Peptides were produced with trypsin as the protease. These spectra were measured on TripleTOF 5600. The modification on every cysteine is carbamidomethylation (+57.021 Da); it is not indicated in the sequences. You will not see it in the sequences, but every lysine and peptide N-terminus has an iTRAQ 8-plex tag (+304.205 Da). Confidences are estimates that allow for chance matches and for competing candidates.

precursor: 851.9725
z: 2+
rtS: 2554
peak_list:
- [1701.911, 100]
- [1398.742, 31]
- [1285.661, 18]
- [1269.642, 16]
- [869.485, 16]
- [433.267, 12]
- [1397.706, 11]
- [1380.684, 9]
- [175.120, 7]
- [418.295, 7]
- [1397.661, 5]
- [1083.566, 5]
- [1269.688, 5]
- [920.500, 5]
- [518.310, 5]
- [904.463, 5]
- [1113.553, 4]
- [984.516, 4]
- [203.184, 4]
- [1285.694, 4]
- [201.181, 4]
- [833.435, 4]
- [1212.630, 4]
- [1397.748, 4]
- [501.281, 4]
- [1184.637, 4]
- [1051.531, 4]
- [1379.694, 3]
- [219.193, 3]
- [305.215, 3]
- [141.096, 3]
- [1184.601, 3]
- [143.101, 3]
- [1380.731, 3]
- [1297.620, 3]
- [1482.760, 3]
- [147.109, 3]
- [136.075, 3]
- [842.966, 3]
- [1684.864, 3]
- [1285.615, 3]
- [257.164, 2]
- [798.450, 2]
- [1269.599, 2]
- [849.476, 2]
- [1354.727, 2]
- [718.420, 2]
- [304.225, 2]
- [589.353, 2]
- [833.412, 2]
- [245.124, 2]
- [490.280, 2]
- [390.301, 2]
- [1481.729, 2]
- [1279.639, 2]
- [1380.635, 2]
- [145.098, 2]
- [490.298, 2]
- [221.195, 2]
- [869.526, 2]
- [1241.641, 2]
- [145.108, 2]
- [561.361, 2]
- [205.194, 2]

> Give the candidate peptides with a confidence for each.
1) LTTYAMTVPFVR | 99%

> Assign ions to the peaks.
y1 = 175.120, y4 = 518.310, y6 = 718.420, y7 = 849.476, y8 = 920.500, y9 = 1083.566, y10 = 1184.601, y11 = 1285.661, b1 = 418.295, y2-NH3 = 257.164, y4-NH3 = 501.281, a1 = 390.301, p-H2O++ = 842.966, Y immonium = 136.075, tag ion = 305.215

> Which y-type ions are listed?
y1, y4, y6, y7, y8, y9, y10 and y11.